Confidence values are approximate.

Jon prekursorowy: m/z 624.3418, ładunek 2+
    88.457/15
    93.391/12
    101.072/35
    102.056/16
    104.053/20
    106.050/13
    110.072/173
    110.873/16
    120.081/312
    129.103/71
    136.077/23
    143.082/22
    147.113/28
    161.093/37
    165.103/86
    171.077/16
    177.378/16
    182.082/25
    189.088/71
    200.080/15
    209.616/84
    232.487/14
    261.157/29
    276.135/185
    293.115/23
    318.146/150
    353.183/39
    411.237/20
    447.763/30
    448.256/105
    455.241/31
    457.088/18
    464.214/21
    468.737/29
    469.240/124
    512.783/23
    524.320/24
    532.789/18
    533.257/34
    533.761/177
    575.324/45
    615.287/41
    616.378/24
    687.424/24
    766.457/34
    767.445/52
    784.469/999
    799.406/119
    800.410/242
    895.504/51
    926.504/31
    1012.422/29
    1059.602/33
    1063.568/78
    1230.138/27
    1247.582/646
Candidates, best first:
#1 STFQPANKLNK (prob. 0.99)
PTMs: none; Elemental formula: C55H90N16O17; Calculated mass: 1246.6670 Da; Intensity explained: 50%; Source protein: Ankyrin repeat and KH domain-containing protein 1 (ANKHD1, Q8IWZ3); Taxon: Homo sapiens; Neutral mass: 1246.669 Da; Residues the ladder does not order: S1-T2, F3-Q4, N7-L9
Peak identities: 101.07 = Q immonium | 120.08 = F immonium | 129.10 = y1-18 | 147.11 = y1 | 161.09 = a2 | 171.08 = b2-18 | 189.09 = b2 | 261.16 = y2 | 276.14 = int FQ | 318.15 = b3-18 | 411.24 = int PANK | 448.26 = y8-17(2+) | 464.21 = b4 | 524.32 = int PANKL | 615.29 = b6-17 | 616.38 = y5 | 687.42 = y6 | 767.45 = y7-17 | 784.47 = y7 | 895.50 = y8-17 | 1059.60 = y9

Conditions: The sample material stems from Homo sapiens. Sample details: material: ovarian tumor tissue; clinical group: high-grade serous ovarian carcinoma; extract: MHC class I immunoprecipitated peptides (W6/32). Digestion protocol: none (no protease). Instrument used: Q Exactive HF.